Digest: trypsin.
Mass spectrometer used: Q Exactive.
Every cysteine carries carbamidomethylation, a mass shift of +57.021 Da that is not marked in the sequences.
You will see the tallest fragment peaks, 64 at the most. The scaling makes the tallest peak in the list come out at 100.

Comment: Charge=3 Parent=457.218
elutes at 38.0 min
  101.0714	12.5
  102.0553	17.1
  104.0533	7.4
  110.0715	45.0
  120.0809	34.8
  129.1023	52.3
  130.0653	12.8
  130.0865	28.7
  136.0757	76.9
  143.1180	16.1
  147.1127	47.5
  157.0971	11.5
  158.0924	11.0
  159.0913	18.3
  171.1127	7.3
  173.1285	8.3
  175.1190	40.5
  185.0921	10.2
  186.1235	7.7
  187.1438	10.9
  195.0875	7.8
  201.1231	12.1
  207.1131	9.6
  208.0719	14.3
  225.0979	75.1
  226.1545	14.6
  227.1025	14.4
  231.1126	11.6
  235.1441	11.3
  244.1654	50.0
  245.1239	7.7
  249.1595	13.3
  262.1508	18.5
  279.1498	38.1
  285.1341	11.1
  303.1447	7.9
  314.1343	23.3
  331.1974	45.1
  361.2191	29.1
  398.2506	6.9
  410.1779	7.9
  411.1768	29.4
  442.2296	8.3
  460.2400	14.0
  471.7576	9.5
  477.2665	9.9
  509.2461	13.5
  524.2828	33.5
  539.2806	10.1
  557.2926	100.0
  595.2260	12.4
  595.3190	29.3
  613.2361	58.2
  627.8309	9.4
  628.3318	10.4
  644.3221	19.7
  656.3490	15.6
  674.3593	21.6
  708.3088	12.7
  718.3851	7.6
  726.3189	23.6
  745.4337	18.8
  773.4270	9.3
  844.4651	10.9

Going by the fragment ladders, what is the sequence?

Converting the precursor at m/z 457.218 (3+) to neutral mass gives 1368.632 Da.

From the C-terminus, the y series, with water plus one proton (19.018) as its origin:
y1 147.1127: +128.0949 = K
y2 244.1654: +97.0527 = P
y3 331.1974: +87.0320 = S
y4 460.2400: +129.0426 = E
y5 557.2926: +97.0526 = P
y6 644.3221: +87.0295 = S
MH+ exceeds the last y ion by 725.32, corresponding to a gap, left open

b ladder as read from the N-terminus, with a proton (1.007) as the base:
b2 225.0979: +224.0906 = perhaps H + S (order unknown)
b3 411.1768: +186.0789 = W
b5 613.2361: +202.0593 = perhaps A + M, or D + S (order unknown)
b6 726.3189: +113.0828 = L/I

The steps fix [224.0906]W[202.0593]LSPESPK, where a mass stands for residues that they leave open. Read L as L or I.

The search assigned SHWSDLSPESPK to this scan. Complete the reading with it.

224.0906 Da is SH, whose residues add up to 224.091.
202.0593 Da is SD, whose residues add up to 202.059.
The whole peptide comes to 1368.631 Da, against 1368.632 measured.

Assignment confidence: 0.99
Interpreted peaks: [(102.0553, "imm(E)"), (110.0715, "imm(H)"), (129.1023, "y1-H2O"), (130.0865, "y1-NH3"), (147.1127, "y1"), (157.0971, "y3-H2O^2"), (159.0913, "imm(W)"), (173.1285, "LS-CO internal"), (185.0921, "SP internal"), (201.1231, "LS internal"), (225.0979, "b2"), (226.1545, "y2-H2O"), (227.1025, "PE internal"), (244.1654, "y2"), (279.1498, "y5^2"), (314.1343, "SPE internal"), (331.1974, "y3"), (411.1768, "b3"), (442.2296, "y4-H2O"), (460.2400, "y4"), (539.2806, "y5-H2O"), (557.2926, "y5"), (595.2260, "b5-H2O"), (613.2361, "b5"), (644.3221, "y6"), (708.3088, "b6-H2O"), (726.3189, "b6")]